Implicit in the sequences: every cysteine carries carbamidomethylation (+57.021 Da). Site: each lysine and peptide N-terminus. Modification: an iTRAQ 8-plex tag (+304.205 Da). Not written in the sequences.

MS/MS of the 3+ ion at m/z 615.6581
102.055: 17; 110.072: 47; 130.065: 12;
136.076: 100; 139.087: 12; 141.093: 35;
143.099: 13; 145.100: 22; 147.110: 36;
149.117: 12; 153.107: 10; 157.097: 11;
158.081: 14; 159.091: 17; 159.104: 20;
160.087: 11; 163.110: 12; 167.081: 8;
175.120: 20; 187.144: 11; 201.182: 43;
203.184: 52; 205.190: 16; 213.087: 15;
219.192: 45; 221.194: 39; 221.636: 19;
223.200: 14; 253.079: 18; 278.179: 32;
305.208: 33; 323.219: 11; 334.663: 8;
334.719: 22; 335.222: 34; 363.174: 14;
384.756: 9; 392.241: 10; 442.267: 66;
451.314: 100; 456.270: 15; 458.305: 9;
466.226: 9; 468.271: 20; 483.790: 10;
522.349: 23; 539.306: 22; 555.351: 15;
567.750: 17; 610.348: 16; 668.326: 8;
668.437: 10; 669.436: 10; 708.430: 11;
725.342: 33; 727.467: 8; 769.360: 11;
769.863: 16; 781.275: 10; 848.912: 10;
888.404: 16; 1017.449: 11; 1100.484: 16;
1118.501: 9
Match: SM(+15.99)EGYETLYK [very high, 99%]
Mods: oxidation on M2
Precursor error: +2.0 ppm
Bonds covered: 7 of 9
Order taken from the database: M2-E3, L8-Y9
Interpreted peaks: 102.06 = Imm-E, 136.08 = Imm-Y, 392.24 = b1+, 451.31 = y1+, 668.33 = b3+, 725.34 = b4+, 727.47 = y3+, 888.40 = b5+, 1017.45 = b6+, 1100.48 = b7-H2O+, 1118.50 = b7+

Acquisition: In terms of species, the sample is from Penaeus vannamei. Experimental condition: material: hepatopancreas; treatment: white spot syndrome virus infection; time: 12 h post infection. Protease used: trypsin. Measured on Q Exactive HF.